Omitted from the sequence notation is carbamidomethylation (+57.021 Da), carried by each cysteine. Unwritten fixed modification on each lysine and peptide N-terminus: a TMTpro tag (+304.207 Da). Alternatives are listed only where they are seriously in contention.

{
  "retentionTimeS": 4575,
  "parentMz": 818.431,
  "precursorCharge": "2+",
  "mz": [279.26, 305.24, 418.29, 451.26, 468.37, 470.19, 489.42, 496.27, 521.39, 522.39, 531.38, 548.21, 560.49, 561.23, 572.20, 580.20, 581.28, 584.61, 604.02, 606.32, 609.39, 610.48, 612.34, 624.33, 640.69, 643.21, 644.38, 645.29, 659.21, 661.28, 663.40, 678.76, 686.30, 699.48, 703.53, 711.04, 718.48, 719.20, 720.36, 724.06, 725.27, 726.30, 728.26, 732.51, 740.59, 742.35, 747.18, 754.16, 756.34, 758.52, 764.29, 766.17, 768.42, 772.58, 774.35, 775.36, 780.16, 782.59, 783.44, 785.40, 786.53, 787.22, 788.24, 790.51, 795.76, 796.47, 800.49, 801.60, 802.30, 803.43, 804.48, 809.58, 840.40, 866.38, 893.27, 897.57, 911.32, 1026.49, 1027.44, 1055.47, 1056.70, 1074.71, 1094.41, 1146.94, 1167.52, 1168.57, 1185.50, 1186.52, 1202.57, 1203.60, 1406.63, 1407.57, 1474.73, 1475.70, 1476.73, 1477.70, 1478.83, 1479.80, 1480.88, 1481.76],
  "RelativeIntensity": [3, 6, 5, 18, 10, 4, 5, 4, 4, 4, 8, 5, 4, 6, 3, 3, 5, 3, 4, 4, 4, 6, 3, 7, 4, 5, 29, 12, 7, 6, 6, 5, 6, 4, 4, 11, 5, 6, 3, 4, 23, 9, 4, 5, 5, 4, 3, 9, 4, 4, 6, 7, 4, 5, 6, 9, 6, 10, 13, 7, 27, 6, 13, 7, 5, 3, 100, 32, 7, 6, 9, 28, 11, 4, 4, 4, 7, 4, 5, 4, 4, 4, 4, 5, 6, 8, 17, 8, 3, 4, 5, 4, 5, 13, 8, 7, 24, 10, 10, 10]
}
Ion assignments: [(451.26, "y1"), (840.40, "y4"), (1202.57, "y7"), (725.27, "b3"), (796.47, "b4"), (1185.50, "b7"), (1167.52, "b7-H2O"), (809.58, "parent-H2O 2+"), (726.30, "b3 13C"), (1186.52, "b7 13C")]
Interpretation: EQYAEMEK, 90%
Intensity explained: 15%
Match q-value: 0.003
Precursor neutral mass: 1634.847 Da

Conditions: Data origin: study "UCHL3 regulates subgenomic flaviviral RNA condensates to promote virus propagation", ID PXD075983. The sample was taken from Homo sapiens. Protein digestion was performed with trypsin. Setup: Q Exactive HF, CID. Fragment tolerance: 0.5 m/z.